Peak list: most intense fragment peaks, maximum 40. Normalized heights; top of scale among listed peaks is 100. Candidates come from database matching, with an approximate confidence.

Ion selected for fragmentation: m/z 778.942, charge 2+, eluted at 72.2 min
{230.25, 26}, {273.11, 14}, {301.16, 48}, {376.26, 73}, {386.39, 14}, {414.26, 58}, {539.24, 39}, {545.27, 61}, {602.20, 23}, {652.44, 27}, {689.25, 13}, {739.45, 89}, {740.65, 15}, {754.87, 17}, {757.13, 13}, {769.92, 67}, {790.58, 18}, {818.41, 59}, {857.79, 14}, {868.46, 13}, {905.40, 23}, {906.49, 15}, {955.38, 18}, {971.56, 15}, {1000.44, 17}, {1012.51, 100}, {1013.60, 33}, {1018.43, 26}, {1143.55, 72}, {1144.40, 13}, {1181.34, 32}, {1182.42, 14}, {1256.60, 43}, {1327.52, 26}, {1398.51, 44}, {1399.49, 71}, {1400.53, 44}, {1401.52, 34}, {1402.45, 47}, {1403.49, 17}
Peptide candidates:
1. (+229.16)-ALMGSESLYK(+229.16): very high, 99%
PTMs: a TMT 6/10/11-plex tag on the N-terminus and a TMT 6/10/11-plex tag on K10; Molecular formula: C64[13C]8H119N13[15N]2O20S; Cleavages seen: 9 of 9; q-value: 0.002; Source protein: Rap1 GTPase-GDP dissociation stimulator 1 (Rap1gds1, E9Q912); Location: 561-570; Taxon: Mus musculus; Measured neutral mass: 1555.869 Da; Stretches of unproven order: none
Fragment ions:
{230.25, 26} (none), {273.11, 14} (a1+), {301.16, 48} (b1+), {376.26, 73} (y1+), {386.39, 14} (a2+), {414.26, 58} (b2+), {539.24, 39} (y2+), {545.27, 61} (b3+), {602.20, 23} (b4+), {652.44, 27} (y3+), {689.25, 13} (b5+), {739.45, 89} (y4+), {740.65, 15} (y4+ 13C), {754.87, 17} (none), {757.13, 13} (none), {769.92, 67} (prec-H2O++), {790.58, 18} (none), {818.41, 59} (b6+), {857.79, 14} (none), {868.46, 13} (y5+), {905.40, 23} (b7+), {906.49, 15} (b7+ 13C), {955.38, 18} (y6+), {971.56, 15} (none), {1000.44, 17} (b8-H2O+), {1012.51, 100} (y7+), {1013.60, 33} (y7+ 13C), {1018.43, 26} (b8+), {1143.55, 72} (y8+), {1144.40, 13} (y8+ 13C), {1181.34, 32} (none), {1182.42, 14} (none), {1256.60, 43} (y9+), {1327.52, 26} (none), {1398.51, 44} (none), {1399.49, 71} (none), {1400.53, 44} (none), {1401.52, 34} (none), {1402.45, 47} (none), {1403.49, 17} (none)

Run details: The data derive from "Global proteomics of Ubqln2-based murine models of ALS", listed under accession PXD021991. Species in the dataset: Homo sapiens and Mus musculus. The digestion used trypsin. Spectra were acquired by CID fragmentation. The fragment scans are low resolution (about ±0.5 m/z).